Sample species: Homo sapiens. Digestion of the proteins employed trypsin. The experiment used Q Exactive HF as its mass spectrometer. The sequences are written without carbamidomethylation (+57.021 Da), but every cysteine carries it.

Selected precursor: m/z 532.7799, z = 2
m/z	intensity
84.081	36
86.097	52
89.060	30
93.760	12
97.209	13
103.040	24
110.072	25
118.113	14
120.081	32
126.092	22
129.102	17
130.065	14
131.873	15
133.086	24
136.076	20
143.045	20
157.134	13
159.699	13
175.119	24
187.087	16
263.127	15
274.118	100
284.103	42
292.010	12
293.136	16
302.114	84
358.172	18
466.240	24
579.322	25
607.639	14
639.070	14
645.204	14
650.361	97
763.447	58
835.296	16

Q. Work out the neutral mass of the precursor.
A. Take the m/z, subtract 1.00728, multiply what remains by 2, and you get 1063.545 Da.

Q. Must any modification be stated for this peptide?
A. No, none.

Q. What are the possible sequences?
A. DWIAIYQR 0.99

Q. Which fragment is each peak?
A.
- 175.119: y1
- 466.240: y3
- 579.322: y4
- 650.361: y5
- 763.447: y6
- 302.114: b2
- 284.103: b2-H2O
- 274.118: a2
- 86.097: L/I immonium
- 136.076: Y immonium

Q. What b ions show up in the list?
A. b2.